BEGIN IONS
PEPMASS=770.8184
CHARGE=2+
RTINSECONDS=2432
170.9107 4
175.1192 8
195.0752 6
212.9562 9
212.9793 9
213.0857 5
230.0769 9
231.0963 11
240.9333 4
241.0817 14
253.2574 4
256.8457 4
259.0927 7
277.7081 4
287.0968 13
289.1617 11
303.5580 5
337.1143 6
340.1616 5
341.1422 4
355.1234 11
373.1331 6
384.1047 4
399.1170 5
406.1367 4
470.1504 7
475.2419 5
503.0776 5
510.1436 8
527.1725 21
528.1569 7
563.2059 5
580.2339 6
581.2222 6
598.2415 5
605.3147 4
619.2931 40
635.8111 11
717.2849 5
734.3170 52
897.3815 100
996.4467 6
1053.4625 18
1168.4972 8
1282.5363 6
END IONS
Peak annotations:
  175.1192 y1 +R
  289.1617 y3 +GG
  475.2419 y4 +W
  619.2931 y6 +GS
  734.3170 y7 +N[Deamidated]
  897.3815 y8 +Y
  996.4467 y9 +V
  1053.4625 y10 +G
  1168.4972 y11 +D
  1282.5363 y12 +N
  259.0927 b2 +EE
  373.1331 b3 +N
  717.2849 y7-NH3
  241.0817 b2-H2O
  355.1234 b3-H2O
  470.1504 b4-H2O
  527.1725 b5-H2O
  528.1569 b5-NH3
  231.0963 a2
  230.0769 int ND
  287.0968 int NDG
Peptide call: EENDGVYN[Deamidated]GSWGGR
Reliability: 99%
Molecular formula: C64H89N19O26
Monoisotopic mass: 1539.6226 Da
Mass error: -0.2 ppm
Bond coverage: 10 of 13
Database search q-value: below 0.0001
Source protein: Alpha-aminoadipic semialdehyde dehydrogenase (ALDH7A1, Q2KJC9)
Position in protein: 49-62
Protein's organism: Bos taurus
Order taken from the database: G9-S10

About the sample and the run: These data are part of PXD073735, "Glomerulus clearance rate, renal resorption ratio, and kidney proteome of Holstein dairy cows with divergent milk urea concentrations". Sample species: Bos taurus. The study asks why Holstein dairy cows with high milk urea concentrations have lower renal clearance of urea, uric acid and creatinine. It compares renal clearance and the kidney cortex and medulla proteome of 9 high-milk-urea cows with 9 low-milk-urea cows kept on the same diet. Sample conditions: strain: German Holstein; material: kidney cortex and medulla; medium: total mixed ration, 15% crude protein. Digestion was done with trypsin. The mass spectrometer used for acquisition was Q Exactive HF.